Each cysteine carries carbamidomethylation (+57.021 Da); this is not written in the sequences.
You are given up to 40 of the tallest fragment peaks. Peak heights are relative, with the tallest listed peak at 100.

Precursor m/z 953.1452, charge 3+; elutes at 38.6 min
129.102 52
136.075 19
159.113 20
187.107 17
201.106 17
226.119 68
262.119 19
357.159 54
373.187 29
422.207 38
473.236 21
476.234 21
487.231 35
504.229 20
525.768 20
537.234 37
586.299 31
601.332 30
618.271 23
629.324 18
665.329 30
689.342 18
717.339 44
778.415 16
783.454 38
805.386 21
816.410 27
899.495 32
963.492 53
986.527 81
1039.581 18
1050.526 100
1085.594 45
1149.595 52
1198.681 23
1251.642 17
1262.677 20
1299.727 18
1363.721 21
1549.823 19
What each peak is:
422.21	y3
537.23	y4
665.33	y5
778.42	y6
963.49	y8
1050.53	y9
525.77	y9++
1149.60	y10
1262.68	y11
1363.72	y12
357.16	b3
504.23	b4
618.27	b5
717.34	b6
816.41	b7
129.10	y1-H2O
473.24	y4-CH4SO
601.33	y5-CH4SO
899.50	y8-CH4SO
986.53	y9-CH4SO
1085.59	y10-CH4SO
1198.68	y11-CH4SO
1299.73	y12-CH4SO
1549.82	y14-CH4SO
201.11	a2
476.23	a4
689.34	a6
159.11	internal-VS-CO
187.11	internal-VS
226.12	internal-PQ
262.12	internal-FN
373.19	internal-PQF
487.23	internal-PQFN
586.30	internal-PQFNV
136.08	immonium Y
Candidate: MPQFNVVNDKASYTLVSGQLKDM[Oxidation]QK [0.99]
Mods: oxidation on M23 | Molecular formula: C124H201N33O40S2 | Monoisotopic mass: 2856.4150 Da | Bond coverage: 14 of 24 | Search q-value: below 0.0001

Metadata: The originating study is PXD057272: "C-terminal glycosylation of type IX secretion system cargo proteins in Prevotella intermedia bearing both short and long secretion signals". Material from Prevotella intermedia ATCC 25611 = DSM 20706 was analysed. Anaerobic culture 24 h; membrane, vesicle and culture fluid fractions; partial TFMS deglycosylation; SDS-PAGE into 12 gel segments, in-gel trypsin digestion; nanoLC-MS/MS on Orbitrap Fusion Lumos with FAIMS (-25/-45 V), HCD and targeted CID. Proteolysis: trypsin. MS used: Orbitrap Fusion Lumos.